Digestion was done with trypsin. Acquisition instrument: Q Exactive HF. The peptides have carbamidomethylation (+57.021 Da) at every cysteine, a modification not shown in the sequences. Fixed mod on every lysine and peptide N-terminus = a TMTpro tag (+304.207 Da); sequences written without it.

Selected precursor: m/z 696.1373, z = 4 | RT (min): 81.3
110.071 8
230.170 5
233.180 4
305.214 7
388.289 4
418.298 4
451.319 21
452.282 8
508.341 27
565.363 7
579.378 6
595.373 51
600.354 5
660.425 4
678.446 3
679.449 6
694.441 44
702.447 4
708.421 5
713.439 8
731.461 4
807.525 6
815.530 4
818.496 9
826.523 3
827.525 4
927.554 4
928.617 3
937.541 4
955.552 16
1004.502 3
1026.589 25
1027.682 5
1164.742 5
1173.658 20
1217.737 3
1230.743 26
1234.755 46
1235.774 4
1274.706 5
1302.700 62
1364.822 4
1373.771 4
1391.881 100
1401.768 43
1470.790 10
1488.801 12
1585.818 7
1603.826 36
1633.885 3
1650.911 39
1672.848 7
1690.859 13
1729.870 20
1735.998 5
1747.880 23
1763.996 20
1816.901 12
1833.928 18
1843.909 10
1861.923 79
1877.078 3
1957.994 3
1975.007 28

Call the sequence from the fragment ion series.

Converting the precursor at m/z 696.1373 (4+) to neutral mass gives 2780.520 Da.

The y series goes from the C-terminus, and its starting value is water plus a proton (19.018):
y1 451.319: +432.301 = K(+304.21)
y2 508.341: +57.022 = G
y3 595.373: +87.032 = S
y4 694.441: +99.068 = V
y5 807.525: +113.084 = L/I
Delta mass, final y ion to intact peptide (MH+): 1974.00 = an unassigned stretch

Beginning at a proton (1.007), read the b ions from the N-terminus:
b1 418.298: +417.291 = L/I with the terminal +304.21
b3 660.425: +242.127 = maybe E + L/I; order not shown
b4 731.461: +71.036 = A
b5 818.496: +87.035 = S
b6 955.552: +137.056 = H
b7 1026.589: +71.037 = A
b8 1173.658: +147.069 = F
b9 1302.700: +129.042 = E
b10 1401.768: +99.068 = V
b11 1488.801: +87.033 = S
b12 1603.826: +115.025 = D
b13 1690.859: +87.033 = S
b14 1747.880: +57.021 = G
b15 1861.923: +114.043 = N
b16 1975.007: +113.084 = L/I

That gives L[242.127 Da]ASHAFEVSDSGNLLVSGK; these steps do not settle the rest. L is written for L/I.

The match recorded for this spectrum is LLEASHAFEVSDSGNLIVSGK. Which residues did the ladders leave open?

LE accounts for the 242.127 gap (calc. 242.127).
Calculated mass 2780.521 Da; observed 2780.520 Da.

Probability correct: 0.99
Peak identities: [(110.071, "imm H"), (305.214, "intact tag"), (418.298, "b1+"), (451.319, "y1+"), (508.341, "y2+"), (595.373, "y3+"), (660.425, "b3+"), (694.441, "y4+"), (731.461, "b4+"), (807.525, "y5+"), (818.496, "b5+"), (927.554, "a6+"), (937.541, "b6-H2O+"), (955.552, "b6+"), (1026.589, "b7+"), (1173.658, "b8+"), (1274.706, "a9+"), (1302.700, "b9+"), (1373.771, "a10+"), (1401.768, "b10+"), (1470.790, "b11-H2O+"), (1488.801, "b11+"), (1585.818, "b12-H2O+"), (1603.826, "b12+"), (1672.848, "b13-H2O+"), (1690.859, "b13+"), (1729.870, "b14-H2O+"), (1747.880, "b14+"), (1833.928, "a15+"), (1843.909, "b15-H2O+"), (1861.923, "b15+"), (1957.994, "b16-NH3+"), (1975.007, "b16+")]
Likely interfering peptide: GLGAVILVHAENGDLIAQEQK, 4+, precursor 696.65. Ions: y2+ 579.378, b5+ 702.447, y3+ 708.421, b6+ 815.530, b7+ 928.617, b8+ 1027.682, b9+ 1164.742, b10+ 1235.774, b11+ 1364.822, b14+ 1650.911, b15+ 1763.996, b16+ 1877.078